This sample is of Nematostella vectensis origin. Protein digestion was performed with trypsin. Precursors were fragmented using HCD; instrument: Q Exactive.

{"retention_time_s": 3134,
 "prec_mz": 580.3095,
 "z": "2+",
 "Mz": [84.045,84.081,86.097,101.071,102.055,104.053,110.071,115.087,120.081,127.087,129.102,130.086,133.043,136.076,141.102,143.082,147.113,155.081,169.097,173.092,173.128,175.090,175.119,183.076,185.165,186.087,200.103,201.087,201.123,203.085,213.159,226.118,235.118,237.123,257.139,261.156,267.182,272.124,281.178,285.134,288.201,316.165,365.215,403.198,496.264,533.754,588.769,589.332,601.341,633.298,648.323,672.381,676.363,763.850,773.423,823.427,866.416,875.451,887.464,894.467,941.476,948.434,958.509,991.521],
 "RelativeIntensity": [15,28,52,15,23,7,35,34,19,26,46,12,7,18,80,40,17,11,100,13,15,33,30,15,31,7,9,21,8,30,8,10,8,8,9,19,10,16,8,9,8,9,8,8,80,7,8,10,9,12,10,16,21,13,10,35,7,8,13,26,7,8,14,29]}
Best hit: PAPAFSGTAVNK, probability 0.99
Chemical formula: C52H82N14O16; Theoretical neutral mass: 1158.6033 Da; Mass error: +1.0 ppm; Explained intensity: 42%; Bond coverage: 7 of 11; Protein match: thioredoxin-dependent peroxiredoxin (NEMVEDRAFT_v1g198315, A7RK73); Residues: 9-20; Order not shown by the fragments: P1-A2, G7-V10
Peak labels: 84.081: imm(K-NH3), 120.081: imm(F), 129.102: y1-H2O, 130.086: y1-NH3, 141.102: a2, 147.113: y1, 169.097: b2, 261.156: y2, 316.165: PAF internal, 403.198: PAFS internal, 496.264: y10++, 589.332: y6, 676.363: y7, 823.427: y8, 894.467: y9, 991.521: y10